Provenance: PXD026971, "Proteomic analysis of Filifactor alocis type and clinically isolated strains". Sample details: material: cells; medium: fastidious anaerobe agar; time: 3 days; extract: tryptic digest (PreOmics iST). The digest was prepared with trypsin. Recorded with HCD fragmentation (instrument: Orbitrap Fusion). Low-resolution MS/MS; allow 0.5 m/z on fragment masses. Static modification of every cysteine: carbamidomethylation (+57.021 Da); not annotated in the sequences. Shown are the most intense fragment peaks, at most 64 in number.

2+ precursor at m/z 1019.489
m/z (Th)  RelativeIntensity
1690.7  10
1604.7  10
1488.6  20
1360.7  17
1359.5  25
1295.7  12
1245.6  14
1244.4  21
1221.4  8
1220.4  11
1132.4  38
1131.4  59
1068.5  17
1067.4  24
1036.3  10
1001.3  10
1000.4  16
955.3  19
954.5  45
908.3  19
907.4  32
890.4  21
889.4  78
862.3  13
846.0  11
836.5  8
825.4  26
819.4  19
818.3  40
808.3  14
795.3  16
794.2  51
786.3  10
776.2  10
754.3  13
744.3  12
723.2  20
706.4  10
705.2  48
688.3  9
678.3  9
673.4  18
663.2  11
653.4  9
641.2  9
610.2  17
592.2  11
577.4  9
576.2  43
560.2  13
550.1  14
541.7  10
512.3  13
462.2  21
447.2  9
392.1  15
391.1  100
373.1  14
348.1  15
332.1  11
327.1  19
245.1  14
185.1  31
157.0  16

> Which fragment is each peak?
ion	m/z
y3	391.1
y4	462.2
y5	576.2
y6	705.2
y7	818.3
y8	889.4
y10	1131.4
y11	1244.4
y12	1359.5
y13	1488.6
y15	1690.7
y15++	846.0
b2	185.1
b3	348.1
b5	550.1
b7	794.2
b8	907.4
b11	1220.4
y3-H2O	373.1
y6-NH3	688.3
y9-H2O	1000.4
b7-H2O	776.2
a2	157.0
y3 isotope	392.1
y6 isotope	706.4
b7 isotope	795.3
y7 isotope	819.4
y8 isotope	890.4
b8 isotope	908.3
y9-H2O isotope	1001.3
y10 isotope	1132.4
b11 isotope	1221.4
y11 isotope	1245.6
y12 isotope	1360.7

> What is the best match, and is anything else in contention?
IAYSDEDLIEALENAPM[+15.9949]K (99%)

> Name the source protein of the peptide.
4Fe-4S binding domain protein (HMPREF0389_01130, D6GSP3), residues 22 to 39.

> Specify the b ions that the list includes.
b2, b3, b5, b7, b8 and b11.

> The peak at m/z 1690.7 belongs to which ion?
The ion y15 gives the peak at m/z 1690.7; it corresponds to the last 15 residues (SDEDLIEALENAPMK), charge 1+.

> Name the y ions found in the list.
y3, y4, y5, y6, y7, y8, y10, y11, y12, y13 and y15.